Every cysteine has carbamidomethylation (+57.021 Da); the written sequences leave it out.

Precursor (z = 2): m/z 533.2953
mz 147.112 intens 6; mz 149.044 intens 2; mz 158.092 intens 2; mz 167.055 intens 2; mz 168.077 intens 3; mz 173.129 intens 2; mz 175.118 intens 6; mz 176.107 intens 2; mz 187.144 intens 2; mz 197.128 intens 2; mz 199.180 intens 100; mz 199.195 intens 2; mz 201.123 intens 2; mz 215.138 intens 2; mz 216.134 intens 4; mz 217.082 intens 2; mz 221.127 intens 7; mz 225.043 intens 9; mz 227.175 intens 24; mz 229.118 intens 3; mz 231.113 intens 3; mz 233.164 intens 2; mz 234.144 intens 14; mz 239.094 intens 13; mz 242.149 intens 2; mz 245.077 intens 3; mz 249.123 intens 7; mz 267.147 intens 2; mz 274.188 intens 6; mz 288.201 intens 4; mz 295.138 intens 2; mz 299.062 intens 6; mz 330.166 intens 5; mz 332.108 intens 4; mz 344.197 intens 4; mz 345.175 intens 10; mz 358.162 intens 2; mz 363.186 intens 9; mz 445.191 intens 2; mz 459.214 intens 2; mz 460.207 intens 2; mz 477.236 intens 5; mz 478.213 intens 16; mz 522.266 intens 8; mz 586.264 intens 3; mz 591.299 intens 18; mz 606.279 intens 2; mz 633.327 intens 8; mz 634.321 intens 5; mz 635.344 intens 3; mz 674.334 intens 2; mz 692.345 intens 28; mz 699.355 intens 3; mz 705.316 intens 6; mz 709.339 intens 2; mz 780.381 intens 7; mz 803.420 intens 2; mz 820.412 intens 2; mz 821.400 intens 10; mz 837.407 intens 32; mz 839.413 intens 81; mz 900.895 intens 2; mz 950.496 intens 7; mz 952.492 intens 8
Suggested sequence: LIFTLDESK [0.99]
Mods: none | Monoisotopic mass: 1064.5754 Da | Precursor error: +0.6 ppm | Bonds covered: 8 of 8 | Protein: Uncharacterized protein (B9G79_17260, A0A1Z3NDP9) | Protein's organism: Bdellovibrio bacteriovorus | Observed mass: 1064.576 Da
Fragment matches: 199.180 [a2] | 839.413 [y7] | 692.345 [y6] | 227.175 [b2] | 591.299 [y5] | 478.213 [y4] | 234.144 [y2] | 821.400 [y7-H2O] | 345.175 [y3-H2O] | 363.186 [y3] | 952.492 [y8] | 221.127 [int(FT-CO)] | 249.123 [int(FT)] | 147.112 [y1] | 477.236 [int(FTLD)] | 330.166 [int(TLD)] | 216.134 [y2-H2O] | 332.108 [int(DES)] | 229.118 [int(LD)] | 245.077 [int(DE)] | 231.113 [int(FT-H2O)] | 187.144 [int(TL-CO)] | 674.334 [y6-H2O] | 201.123 [int(LD-CO)] | 358.162 [int(LDE)] | 197.128 [int(TL-H2O)] | 217.082 [int(ES)] | 460.207 [y4-H2O] | 445.191 [int(LDES)] | 215.138 [int(TL)]

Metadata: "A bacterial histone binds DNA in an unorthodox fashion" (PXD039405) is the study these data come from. Recorded for this sample: organism: Bdellovibrio bacteriovorus; material: cells; extract: whole cell extract; method: Q Exactive, HCD, 120 min gradient. Proteins were subjected to digestion with trypsin. Fragmentation used: HCD.